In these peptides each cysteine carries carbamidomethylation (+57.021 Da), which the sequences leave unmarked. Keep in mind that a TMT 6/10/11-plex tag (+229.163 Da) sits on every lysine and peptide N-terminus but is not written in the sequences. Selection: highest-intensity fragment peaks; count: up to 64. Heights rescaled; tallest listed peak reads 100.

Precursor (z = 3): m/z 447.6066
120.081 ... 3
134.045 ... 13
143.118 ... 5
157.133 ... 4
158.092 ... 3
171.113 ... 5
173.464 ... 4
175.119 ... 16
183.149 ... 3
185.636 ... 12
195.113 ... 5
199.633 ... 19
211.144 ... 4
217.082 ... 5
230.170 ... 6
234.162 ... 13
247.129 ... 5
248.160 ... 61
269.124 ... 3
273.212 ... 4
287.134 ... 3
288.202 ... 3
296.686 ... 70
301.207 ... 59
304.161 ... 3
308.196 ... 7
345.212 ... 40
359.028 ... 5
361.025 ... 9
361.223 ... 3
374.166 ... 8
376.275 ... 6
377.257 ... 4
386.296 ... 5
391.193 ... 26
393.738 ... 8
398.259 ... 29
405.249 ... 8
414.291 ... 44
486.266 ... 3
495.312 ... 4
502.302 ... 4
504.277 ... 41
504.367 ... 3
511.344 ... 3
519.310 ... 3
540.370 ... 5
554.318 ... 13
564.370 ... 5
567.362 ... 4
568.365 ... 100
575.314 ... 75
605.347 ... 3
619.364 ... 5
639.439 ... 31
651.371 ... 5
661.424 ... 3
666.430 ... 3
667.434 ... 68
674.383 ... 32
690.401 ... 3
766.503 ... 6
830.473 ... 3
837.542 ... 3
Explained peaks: 175.119 (y_1), 304.161 (y_2), 391.193 (y_3), 504.277 (y_4), 575.314 (y_5), 674.383 (y_6), 830.473 (y_8), 301.207 (b_1), 414.291 (b_2), 511.344 (b_3), 568.365 (b_4), 667.434 (b_5), 766.503 (b_6), 837.542 (b_7), 158.092 (y_1-NH3), 287.134 (y_2-NH3), 374.166 (y_3-NH3), 486.266 (y_4-H2O), 273.212 (a_1), 386.296 (a_2), 540.370 (a_4), 639.439 (a_5), 143.118 (internal VA-CO), 171.113 (internal VA), 183.149 (internal LP-CO), 211.144 (internal LP), 217.082 (internal SE), 230.170 (whole tag)
Match: ALPGVVALSER
Assignment confidence: 0.99
Other contenders: none
Share of listed intensity explained: 59%; Bonds covered: 10 of 10; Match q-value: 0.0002; Protein match: Phosphoglycerate kinase (CTHT_0037370, G0S7X8); Protein positions: 407-417; Organism: Chaetomium thermophilum; Order taken from the database: none

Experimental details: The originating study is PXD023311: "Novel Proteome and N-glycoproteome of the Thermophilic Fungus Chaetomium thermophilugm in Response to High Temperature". Sample: Thermochaetoides thermophila. Sample details: strain: CGMCC 3.17990; material: mycelium; medium: CCM medium; time: 3 days growth; temperature: 30, 50 and 55 °C mixed in one TMT set; fraction: 15. Enzyme: trypsin. For these measurements the instrument was Q Exactive Plus and fragmentation was done by HCD.